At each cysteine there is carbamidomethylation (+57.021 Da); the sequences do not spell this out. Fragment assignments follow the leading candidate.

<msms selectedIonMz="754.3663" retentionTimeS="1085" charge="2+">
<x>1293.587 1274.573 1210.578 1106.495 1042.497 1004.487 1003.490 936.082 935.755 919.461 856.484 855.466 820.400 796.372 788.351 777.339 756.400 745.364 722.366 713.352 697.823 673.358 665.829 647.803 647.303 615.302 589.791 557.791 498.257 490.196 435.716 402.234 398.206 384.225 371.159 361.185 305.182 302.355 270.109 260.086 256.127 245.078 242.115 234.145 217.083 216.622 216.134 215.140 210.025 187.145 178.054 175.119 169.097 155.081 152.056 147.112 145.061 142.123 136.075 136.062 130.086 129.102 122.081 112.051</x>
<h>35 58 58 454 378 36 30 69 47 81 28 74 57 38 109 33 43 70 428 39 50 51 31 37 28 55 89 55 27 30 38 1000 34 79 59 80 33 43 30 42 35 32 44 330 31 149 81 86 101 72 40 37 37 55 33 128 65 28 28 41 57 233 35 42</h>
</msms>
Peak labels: 147.112 (y1 +K) | 234.145 (y2 +S) | 305.182 (y3 +A) | 402.234 (y4 +P) | 673.358 (y6 +RD) | 820.400 (y7 +M[Oxidation]) | 919.461 (y8 +V) | 589.791 (y10++ +CV) | 1293.587 (y11 +D) | 647.303 (y11++) | 697.823 (y12++ +T) | 215.140 (b2 +LT) | 490.196 (b4 +DC) | 1106.495 (b9) | 1274.573 (b11 +PA) | 129.102 (y1-H2O) | 130.086 (y1-NH3) | 216.134 (y2-H2O) | 384.225 (y4-H2O) | 756.400 (y7-CH4SO) | 855.466 (y8-CH4SO) | 615.302 (y11-CH4SO++) | 1042.497 (b9-CH4SO) | 187.145 (a2) | 722.366 (precursor-CH4SO++) | 745.364 (precursor-H2O++) | 169.097 (PA internal) | 217.083 (TD internal) | 256.127 (PAS internal) | 371.159 (DPAS internal) | 647.803 (y11++ isotope)
Proposed sequence: LTDCVVM[Oxidation]RDPASK
Confidence: high
Modifications: oxidation on M7 | Intensity explained: 73% | Bond coverage: 11 of 12 | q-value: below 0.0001 | Protein match: Heterogeneous nuclear ribonucleoproteins A2/B1 (HNRNPA2B1, P22626) | Position in protein: 47-59 | Taxon: Homo sapiens | Order not fixed by the main ion series: R8-D9

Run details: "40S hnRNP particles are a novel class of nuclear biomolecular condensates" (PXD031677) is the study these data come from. In terms of species, the sample is from Homo sapiens. Cleavage enzyme: trypsin.